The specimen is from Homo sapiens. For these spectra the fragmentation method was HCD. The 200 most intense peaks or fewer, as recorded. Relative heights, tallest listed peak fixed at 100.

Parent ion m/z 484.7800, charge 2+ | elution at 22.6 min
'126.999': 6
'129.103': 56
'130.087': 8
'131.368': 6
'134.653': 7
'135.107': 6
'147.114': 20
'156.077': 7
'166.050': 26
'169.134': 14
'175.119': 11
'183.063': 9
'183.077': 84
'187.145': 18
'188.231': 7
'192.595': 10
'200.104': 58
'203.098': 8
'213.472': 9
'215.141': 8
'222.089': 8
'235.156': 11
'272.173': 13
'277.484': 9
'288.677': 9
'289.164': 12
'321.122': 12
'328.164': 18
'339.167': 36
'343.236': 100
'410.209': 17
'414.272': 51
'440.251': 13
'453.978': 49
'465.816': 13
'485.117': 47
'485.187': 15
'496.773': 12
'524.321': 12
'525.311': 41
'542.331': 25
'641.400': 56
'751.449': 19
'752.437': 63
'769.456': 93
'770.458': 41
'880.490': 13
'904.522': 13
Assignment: AQQVQAPVK (0.99)
Mods: none
Molecular formula: C42H73N13O13
Calculated monoisotopic mass: 967.5451 Da
Bond coverage: 6 of 8
Source protein: Protein-arginine deiminase type-4 (PADI4, Q9UM07)
Protein positions: 453-461
Species: Homo sapiens
Neutral mass: 967.545 Da
Order not fixed by the main ion series: A1-Q2, P7-V8
Annotation: 129.103 y1-H2O, 130.087 y1-NH3, 147.114 y1, 183.077 b2-NH3, 200.104 b2, 328.164 b3, 343.236 y3, 410.209 b4-NH3, 414.272 y4, 525.311 y5-NH3, 542.331 y5, 641.400 y6, 752.437 y7-NH3, 769.456 y7, 770.458 y7 isotope, 880.490 y8-NH3